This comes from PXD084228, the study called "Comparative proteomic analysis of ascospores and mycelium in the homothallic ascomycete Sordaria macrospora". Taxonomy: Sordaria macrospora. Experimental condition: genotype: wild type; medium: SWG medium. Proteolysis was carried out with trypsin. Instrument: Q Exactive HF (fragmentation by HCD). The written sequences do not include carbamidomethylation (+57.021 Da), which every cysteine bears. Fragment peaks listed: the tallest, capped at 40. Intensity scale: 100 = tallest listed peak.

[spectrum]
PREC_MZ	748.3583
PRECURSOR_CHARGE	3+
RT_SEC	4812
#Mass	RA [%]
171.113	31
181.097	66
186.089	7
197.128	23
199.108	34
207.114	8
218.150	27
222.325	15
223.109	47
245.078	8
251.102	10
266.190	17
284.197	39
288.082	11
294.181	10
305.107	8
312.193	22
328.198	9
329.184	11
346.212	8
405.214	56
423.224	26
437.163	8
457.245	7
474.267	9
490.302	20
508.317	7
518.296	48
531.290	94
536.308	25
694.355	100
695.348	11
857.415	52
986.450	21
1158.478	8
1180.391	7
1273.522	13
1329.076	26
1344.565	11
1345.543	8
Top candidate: [Gln->pyro-Glu]-QIPTILSYADGDEYYGQQAK
Conf.: confident
Modifications: cyclisation to pyroglutamate on the N-terminus
Theoretical neutral mass: 2242.0430 Da
Matched intensity: 82%
Bond coverage: 11 of 19
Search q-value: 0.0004
Source protein: Ribosome-associated complex subunit SSZ1 (SMACR_01370, A0A8S8ZW18)
Taxon: Sordaria macrospora
Measured neutral mass: 2242.053 Da
Matched peaks:
- 171.11: int. PT-CO
- 181.10: int. PT-H2O
- 186.09: int. GQ
- 197.13: a2+
- 199.11: int. PT
- 207.11: b2-H2O+
- 218.15: y2+
- 223.11: int. SY-CO
- 245.08: int. DE
- 251.10: int. SY
- 288.08: int. DGD
- 294.18: a3+
- 312.19: int. IPT
- 328.20: y3-H2O+
- 329.18: y3-NH3+
- 346.21: y3+
- 405.21: b4-H2O+
- 423.22: b4+
- 457.25: y4-NH3+
- 474.27: y4+
- 518.30: b5-H2O+
- 531.29: y5+
- 536.31: b5+
- 694.36: y6+
- 857.42: y7+
- 986.45: y8+
- 1273.52: y11+
- 1344.57: y12+